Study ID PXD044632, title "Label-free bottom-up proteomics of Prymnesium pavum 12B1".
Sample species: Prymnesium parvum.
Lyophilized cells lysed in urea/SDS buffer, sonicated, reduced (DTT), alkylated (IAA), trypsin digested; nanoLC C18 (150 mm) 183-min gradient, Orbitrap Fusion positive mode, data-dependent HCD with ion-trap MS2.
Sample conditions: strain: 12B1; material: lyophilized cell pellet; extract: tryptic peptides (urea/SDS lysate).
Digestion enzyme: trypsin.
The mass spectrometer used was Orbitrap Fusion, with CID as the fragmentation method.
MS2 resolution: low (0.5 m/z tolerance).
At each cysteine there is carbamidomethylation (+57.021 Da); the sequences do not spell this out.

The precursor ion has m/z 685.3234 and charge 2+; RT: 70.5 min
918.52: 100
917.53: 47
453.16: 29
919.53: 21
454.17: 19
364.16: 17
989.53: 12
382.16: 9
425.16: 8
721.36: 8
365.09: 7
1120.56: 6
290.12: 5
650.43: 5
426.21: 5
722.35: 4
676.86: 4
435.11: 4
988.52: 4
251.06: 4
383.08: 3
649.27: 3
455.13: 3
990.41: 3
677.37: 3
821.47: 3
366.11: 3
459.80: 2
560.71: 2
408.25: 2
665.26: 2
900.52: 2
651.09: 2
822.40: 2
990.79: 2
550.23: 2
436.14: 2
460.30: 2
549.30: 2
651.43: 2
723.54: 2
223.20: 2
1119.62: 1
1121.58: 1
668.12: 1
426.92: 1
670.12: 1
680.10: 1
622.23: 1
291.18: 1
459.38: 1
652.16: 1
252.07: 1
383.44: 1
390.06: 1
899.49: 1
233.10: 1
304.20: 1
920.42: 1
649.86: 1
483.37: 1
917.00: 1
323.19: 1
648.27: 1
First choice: YSMAPVATCLEK
Confidence in the match: 99%
Modified residues: only the fixed ones
Calculated mass: 1368.6418 Da
Mass error: -6.9 ppm
Bond coverage: 6 of 11
From protein: Phosphoglycerate kinase (AB1Y20_015805, A0AB34K1V0)
Protein positions: 78-89
Neutral mass: 1368.632 Da
What each peak is: 650.43 [y5], 721.36 [y6], 917.53 [y8], 988.52 [y9], 251.06 [b2], 382.16 [b3], 453.16 [b4], 649.27 [b6], 821.47 [b8], 364.16 [b3-H2O], 435.11 [b4-H2O], 425.16 [a4], 383.08 [b3 13C], 722.35 [y6 13C]